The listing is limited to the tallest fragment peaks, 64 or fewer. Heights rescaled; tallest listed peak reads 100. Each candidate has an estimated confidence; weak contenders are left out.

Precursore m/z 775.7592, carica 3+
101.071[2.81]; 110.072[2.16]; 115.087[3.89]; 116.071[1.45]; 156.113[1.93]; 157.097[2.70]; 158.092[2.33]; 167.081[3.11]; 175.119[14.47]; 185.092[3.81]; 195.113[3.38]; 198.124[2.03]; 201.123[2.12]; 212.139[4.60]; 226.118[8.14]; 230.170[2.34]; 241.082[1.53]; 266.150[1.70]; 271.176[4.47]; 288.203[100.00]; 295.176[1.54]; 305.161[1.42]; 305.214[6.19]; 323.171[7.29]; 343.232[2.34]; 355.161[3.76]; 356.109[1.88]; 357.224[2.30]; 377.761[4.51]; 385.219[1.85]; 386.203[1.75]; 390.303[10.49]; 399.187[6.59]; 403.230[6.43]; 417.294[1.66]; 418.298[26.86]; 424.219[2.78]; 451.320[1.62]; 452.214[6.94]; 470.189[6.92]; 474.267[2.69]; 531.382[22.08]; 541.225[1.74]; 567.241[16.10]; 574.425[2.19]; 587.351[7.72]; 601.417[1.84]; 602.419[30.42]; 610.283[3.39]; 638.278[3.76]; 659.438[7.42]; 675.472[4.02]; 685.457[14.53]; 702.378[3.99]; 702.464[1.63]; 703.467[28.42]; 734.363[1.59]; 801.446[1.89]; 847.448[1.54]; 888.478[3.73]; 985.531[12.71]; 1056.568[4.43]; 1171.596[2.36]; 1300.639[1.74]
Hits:
* (+304.21)-ILATPPQEDAPSVDIAN(+0.98)IR: 99%
Modifications: a TMTpro tag on the N-terminus and deamidation on N17; Organism: Homo sapiens; Precursor neutral mass: 2324.256 Da
Matched peaks:
101.071 → imm. Q
157.097 → internal PS-28
158.092 → y1-17
167.081 → internal PS-18
175.119 → y1
185.092 → internal PS
195.113 → internal PP
198.124 → internal PQ-28
226.118 → internal PQ
271.176 → y2-17
288.203 → y2
305.214 → tag ion
323.171 → internal PPQ
355.161 → internal PQE
385.219 → y3-18
386.203 → y3-17
390.303 → a1
399.187 → internal PSVD
403.230 → y3
418.298 → b1
424.219 → internal TPPQ
452.214 → internal PPQE
470.189 → internal PQED
474.267 → y4
531.382 → b2
541.225 → internal PQEDA
567.241 → internal PPQED
574.425 → a3
587.351 → y5
602.419 → b3
638.278 → internal PPQEDA
675.472 → a4
685.457 → b4-18
702.378 → y6
703.467 → b4
801.446 → y7
888.478 → y8
985.531 → y9
1056.568 → y10
1171.596 → y11
1300.639 → y12

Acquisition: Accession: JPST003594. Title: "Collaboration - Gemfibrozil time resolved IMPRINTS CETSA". Species sampled: Homo sapiens. The sample: strain: PC3; fraction: 7. For digestion, trypsin was used. Measured on Q Exactive (HCD).